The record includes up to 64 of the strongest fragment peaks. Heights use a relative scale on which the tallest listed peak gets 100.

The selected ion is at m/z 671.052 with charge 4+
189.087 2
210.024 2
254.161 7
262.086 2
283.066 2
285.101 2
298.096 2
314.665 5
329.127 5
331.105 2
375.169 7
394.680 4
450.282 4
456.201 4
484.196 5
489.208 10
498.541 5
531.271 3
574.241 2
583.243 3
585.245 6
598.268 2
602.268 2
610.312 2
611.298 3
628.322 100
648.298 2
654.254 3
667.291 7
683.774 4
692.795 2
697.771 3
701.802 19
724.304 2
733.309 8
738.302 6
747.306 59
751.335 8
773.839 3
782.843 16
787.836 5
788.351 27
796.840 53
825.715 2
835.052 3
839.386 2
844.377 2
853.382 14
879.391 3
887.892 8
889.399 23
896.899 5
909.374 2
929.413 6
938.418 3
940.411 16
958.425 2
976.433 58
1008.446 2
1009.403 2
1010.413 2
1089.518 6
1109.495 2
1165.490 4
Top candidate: VSC(cam)HTTC(cam)YRPAC(cam)VISTC(cam)PRPVC(cam)
Certainty: very high
Chemical formula: C109H177N35O34S5; Calculated mass: 2680.1801 Da; Bond coverage: 13 of 21; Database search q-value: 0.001; Source protein: Keratin-associated protein 4-8 (KRTAP4-8, Q9BYQ9); Position in protein: 158-179; Measured neutral mass: 2680.179 Da; Stretches of unproven order: V1-H4, T6-R9, P10-A11, P20-V21
Interpreted peaks:
189.087 2 int(ST)
210.024 2 unknown
254.161 7 int(RP)
262.086 2 int(TC(cam))
283.066 2 unknown
285.101 2 unknown
298.096 2 int(C(cam)H)
314.665 5 y5²⁺
329.127 5 b3-H2O
331.105 2 unknown
375.169 7 y3
394.680 4 y6²⁺
450.282 4 int(PRPV)
456.201 4 a4
484.196 5 b4
489.208 10 unknown
498.541 5 b12³⁺
531.271 3 y4
574.241 2 b9-H2O²⁺
583.243 3 b9²⁺
585.245 6 b5
598.268 2 b15³⁺
602.268 2 unknown
610.312 2 unknown
611.298 3 y5-NH3
628.322 100 y5
648.298 2 unknown
654.254 3 unknown
667.291 7 b11²⁺
683.774 4 unknown
692.795 2 unknown
697.771 3 unknown
701.802 19 unknown
724.304 2 unknown
733.309 8 unknown
738.302 6 b12-H2O²⁺
747.306 59 b12²⁺
751.335 8 unknown
773.839 3 unknown
782.843 16 unknown
787.836 5 b13-H2O²⁺
788.351 27 y6
796.840 53 b13²⁺
825.715 2 unknown
835.052 3 b21³⁺
839.386 2 unknown
844.377 2 b14-H2O²⁺
853.382 14 b14²⁺
879.391 3 unknown
887.892 8 b15-H2O²⁺
889.399 23 y7
896.899 5 b15²⁺
909.374 2 unknown
929.413 6 unknown
938.418 3 b16-H2O²⁺
940.411 16 unknown
958.425 2 y8-H2O
976.433 58 y8
1008.446 2 unknown
1009.403 2 unknown
1010.413 2 unknown
1089.518 6 y9
1109.495 2 unknown
1165.490 4 b9

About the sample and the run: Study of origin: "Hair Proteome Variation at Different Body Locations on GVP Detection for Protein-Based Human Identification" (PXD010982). The material is from Homo sapiens. Single hairs solubilised by ultrasonication in DTT/ammonium bicarbonate/sodium dodecanoate, alkylated, detergent removed by ethyl acetate extraction, spin-filter concentrated, trypsin digested; nano-LC C18 107-min gradient, Q Exactive Plus, positive mode, data-dependent top-10 HCD. Sample conditions: material: hair. Proteins were digested with trypsin. Ions fragmented via HCD.